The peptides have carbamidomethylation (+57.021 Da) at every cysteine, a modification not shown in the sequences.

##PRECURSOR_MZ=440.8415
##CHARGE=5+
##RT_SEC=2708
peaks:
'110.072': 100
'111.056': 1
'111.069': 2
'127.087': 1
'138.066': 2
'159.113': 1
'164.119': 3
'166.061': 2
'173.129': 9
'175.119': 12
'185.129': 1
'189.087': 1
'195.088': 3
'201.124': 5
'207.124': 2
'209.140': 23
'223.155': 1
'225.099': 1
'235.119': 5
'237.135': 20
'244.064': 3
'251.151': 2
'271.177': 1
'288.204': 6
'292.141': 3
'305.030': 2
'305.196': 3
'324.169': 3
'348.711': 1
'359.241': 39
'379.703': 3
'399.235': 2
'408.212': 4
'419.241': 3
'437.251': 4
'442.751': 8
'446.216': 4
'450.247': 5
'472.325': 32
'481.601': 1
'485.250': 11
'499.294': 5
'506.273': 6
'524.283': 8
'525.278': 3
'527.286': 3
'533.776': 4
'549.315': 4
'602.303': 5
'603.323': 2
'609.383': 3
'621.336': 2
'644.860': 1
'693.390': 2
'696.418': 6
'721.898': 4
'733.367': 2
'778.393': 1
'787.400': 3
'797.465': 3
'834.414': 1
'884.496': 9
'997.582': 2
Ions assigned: 110.072 imm. H; 173.129 internal-SL-CO; 175.119 y1+; 185.129 internal-LA; 189.087 internal-ST; 195.088 internal-HG; 201.124 internal-SL; 207.124 internal-PH-CO; 209.140 a2+; 223.155 internal-HL-CO; 225.099 internal-SH; 235.119 internal-PH; 237.135 b2+; 251.151 internal-HL; 271.177 y2-NH3+; 288.204 y2+; 292.141 internal-PHG; 305.196 y5++; 324.169 b3+; 348.711 y6++; 359.241 y3+; 379.703 b7++; 399.235 y7++; 408.212 b8++; 419.241 b4-H2O+; 437.251 b4+; 442.751 y8++; 446.216 internal-PHGPG; 472.325 y4+; 481.601 y14+++; 485.250 b10++; 499.294 y9++; 506.273 b5-H2O+; 524.283 b5+; 527.286 y15+++; 533.776 b11++; 602.303 b12++; 603.323 b6-H2O+; 609.383 y5+; 621.336 b6+; 644.860 y12++; 693.390 y13++; 696.418 y6+; 721.898 y14++; 787.400 b16-H2O++; 797.465 y7+; 884.496 y8+; 997.582 y9+
Shortlist:
1. HVSLSPHGPGPHLSTSHLALR (prob. 0.99)
Precursor mass error: +2.3 ppm
Matched intensity: 92%
Protein: Fibrosin-1-like protein (FBRSL1, Q9HCM7)
Precursor neutral mass: 2199.171 Da

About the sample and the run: Organism(s): Homo sapiens. Sample details: strain: U2OS; material: cells; method: Q Exactive HF. Digestion protease: trypsin. Ion dissociation was performed by HCD.